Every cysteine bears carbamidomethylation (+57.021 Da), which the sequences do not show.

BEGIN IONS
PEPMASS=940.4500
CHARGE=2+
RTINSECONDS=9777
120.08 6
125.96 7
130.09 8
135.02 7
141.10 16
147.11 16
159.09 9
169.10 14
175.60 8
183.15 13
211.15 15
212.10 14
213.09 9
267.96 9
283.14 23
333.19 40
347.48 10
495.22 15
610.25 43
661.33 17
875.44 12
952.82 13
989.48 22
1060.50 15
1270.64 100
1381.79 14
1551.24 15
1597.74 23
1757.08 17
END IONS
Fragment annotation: 147.11 (y1 +K), 333.19 (y2 +W), 661.33 (y5 +AEQ), 875.44 (y7 +DV), 989.48 (y8 +N), 1060.50 (y9 +A), 1270.64 (y11 +PL), 1597.74 (y14 +PDD), 169.10 (b2 +AP), 283.14 (b3 +N), 495.22 (b5 +PD), 610.25 (b6 +D), 130.09 (y1-NH3), 141.10 (a2), 183.15 (int PL-CO), 211.15 (int PL), 212.10 (int PN), 213.09 (int PD), 159.09 (imm. W)
Matches:
- APNPDDPLANDVAEQWK | 0.99
Monoisotopic mass: 1878.8748 Da
Error: +5.7 ppm
Bonds covered: 10 of 16
Observed mass: 1878.885 Da
Order not shown by the fragments: A1-P2, P4-D5, P7-L8, D11-V12, A13-Q15

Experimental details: Source organism: Homo sapiens. Conditions of this sample: strain: HEK293T; material: cells; method: Q Exactive, data-dependent MS/MS. Precursors were fragmented using HCD.